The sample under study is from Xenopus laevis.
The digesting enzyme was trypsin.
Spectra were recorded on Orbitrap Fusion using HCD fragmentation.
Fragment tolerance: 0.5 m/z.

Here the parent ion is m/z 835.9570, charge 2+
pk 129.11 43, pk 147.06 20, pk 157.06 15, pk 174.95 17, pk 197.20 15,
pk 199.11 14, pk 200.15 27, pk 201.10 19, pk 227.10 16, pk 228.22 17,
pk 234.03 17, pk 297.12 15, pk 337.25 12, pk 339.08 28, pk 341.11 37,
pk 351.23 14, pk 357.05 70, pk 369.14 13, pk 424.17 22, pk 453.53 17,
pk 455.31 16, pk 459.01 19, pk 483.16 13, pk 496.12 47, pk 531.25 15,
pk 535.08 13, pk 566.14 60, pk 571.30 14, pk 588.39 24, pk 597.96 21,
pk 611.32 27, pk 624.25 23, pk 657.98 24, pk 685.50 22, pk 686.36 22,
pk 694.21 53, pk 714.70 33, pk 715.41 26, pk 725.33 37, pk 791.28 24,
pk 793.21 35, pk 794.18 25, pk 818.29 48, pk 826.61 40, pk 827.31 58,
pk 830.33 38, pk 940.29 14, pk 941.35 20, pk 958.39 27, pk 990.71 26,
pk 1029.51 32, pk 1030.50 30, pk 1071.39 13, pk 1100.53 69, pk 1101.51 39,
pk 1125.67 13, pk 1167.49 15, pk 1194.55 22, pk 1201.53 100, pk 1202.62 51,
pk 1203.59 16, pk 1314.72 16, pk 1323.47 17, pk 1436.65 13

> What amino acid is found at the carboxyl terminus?
The residue is arginine (R).

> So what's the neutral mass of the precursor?
First m/z − 1.00728, then × 2: 1669.899 Da.

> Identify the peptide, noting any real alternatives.
* ELNITAAKEIEVGAGR - firm, 99%

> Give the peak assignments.
174.95 = y1 +R, 830.33 = y8, 958.39 = y9 +K, 1029.51 = y10 +A, 1100.53 = y11 +A, 1201.53 = y12 +T, 1314.72 = y13 +I, 657.98 = y13²⁺, 714.70 = y14²⁺ +N, 357.05 = b3 +ELN, 571.30 = b5 +IT, 157.06 = y1-H2O, 339.08 = b3-H2O, 624.25 = b6-H2O, 1194.55 = b11-H2O, 827.31 = precursor-H2O²⁺, 1101.51 = y11+i, 1202.62 = y12+i

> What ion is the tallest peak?
The identity of the m/z 1201.53 peak is y12: the last 12 residues (TAAKEIEVGAGR), charge 1+.